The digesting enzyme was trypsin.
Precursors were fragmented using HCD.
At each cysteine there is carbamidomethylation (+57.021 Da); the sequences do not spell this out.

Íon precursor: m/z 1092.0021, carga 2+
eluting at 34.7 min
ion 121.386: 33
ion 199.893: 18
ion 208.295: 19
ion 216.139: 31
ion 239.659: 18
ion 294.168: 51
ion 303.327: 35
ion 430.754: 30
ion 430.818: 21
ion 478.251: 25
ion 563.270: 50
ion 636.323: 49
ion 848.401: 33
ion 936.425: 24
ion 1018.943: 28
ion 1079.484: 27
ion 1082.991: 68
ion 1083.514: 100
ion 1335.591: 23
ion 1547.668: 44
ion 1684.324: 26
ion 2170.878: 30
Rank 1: HRPGDIENNAGSSPDSATTEK [fairly confident]
PTMs: none
Intensity explained: 54%
Cleavages seen: 7 of 20
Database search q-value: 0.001
Residues whose order the peaks leave open: H1-R2, P3-D5, I6-A10, G11-S13, P14-D15, S16-A17, T18-E20
Assignments: y4 = 478.251, y6 = 636.323, y8 = 848.401, y11 = 1079.484, b2 = 294.168, b5 = 563.270, b13 = 1335.591, b15 = 1547.668, b20++ = 1018.943, y19-H2O++ = 936.425, p-H2O++ = 1082.991